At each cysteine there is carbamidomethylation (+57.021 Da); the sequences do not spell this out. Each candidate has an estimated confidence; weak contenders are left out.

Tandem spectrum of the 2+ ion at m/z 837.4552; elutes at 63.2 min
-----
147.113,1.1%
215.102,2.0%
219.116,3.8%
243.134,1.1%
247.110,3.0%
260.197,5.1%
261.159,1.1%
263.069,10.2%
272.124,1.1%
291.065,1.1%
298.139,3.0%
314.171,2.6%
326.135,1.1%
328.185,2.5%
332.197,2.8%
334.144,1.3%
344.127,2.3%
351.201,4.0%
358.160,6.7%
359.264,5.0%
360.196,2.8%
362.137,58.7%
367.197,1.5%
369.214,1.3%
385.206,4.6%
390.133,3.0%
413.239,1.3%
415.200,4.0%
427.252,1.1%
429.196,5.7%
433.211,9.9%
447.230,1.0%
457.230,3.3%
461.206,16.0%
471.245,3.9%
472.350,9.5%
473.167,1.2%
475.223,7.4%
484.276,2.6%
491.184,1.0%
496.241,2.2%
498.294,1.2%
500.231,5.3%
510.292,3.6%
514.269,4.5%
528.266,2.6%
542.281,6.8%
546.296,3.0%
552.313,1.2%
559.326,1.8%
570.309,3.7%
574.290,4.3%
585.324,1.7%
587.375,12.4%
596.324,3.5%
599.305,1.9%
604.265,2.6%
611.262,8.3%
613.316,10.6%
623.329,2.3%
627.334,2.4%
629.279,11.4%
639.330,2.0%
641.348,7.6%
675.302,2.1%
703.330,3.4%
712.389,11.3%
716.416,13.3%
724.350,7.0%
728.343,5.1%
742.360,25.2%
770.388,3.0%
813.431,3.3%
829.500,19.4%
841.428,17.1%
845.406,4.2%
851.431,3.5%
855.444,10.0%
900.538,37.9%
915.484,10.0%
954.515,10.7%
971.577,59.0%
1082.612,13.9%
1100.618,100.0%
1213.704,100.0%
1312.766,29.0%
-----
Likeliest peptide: VDM(ox)VIEAALEDLVLK
Match probability: 99%
Mods: oxidation on M3
Monoisotopic mass: 1672.8957 Da
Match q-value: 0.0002
Source protein: 3-hydroxyacyl-CoA dehydrogenase (PPAR00522_LOCUS4198, A0A7S0UTE4)
Precursor neutral mass: 1672.896 Da
Explained peaks: 147.113 -> y1; 260.197 -> y2; 359.264 -> y3; 472.350 -> y4; 587.375 -> y5; 716.416 -> y6; 829.500 -> y7; 900.538 -> y8; 971.577 -> y9; 1100.618 -> y10; 1213.704 -> y11; 1312.766 -> y12; 215.102 -> b2; 362.137 -> b3; 461.206 -> b4; 574.290 -> b5; 703.330 -> b6; 845.406 -> b8; 1082.612 -> y10-H2O; 298.139 -> b3-CH4SO; 344.127 -> b3-H2O; 510.292 -> b5-CH4SO; 639.330 -> b6-CH4SO; 334.144 -> a3; 433.211 -> a4; 546.296 -> a5; 219.116 -> int M(ox)V-CO; 243.134 -> int IE; 247.110 -> int M(ox)V; 263.069 -> int DM(ox); 272.124 -> int EAA; 314.171 -> int IEA; 328.185 -> int DLV; 358.160 -> int LED; 360.196 -> int M(ox)VI; 385.206 -> int IEAA; 413.239 -> int VIEA; 429.196 -> int ALED; 457.230 -> int EDLV; 471.245 -> int LEDL; 475.223 -> int DM(ox)VI

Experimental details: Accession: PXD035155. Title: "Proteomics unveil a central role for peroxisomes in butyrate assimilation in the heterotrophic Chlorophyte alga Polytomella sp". Sample organism: Polytomella sp. SAG 198.80. Conditions of this sample: strain: SAG 198.80; material: cells; medium: HBP medium with butyrate (1 gC/L); time: exponential growth phase. Proteins were subjected to digestion with trypsin. Tandem mass spectra were obtained on Q Exactive HF.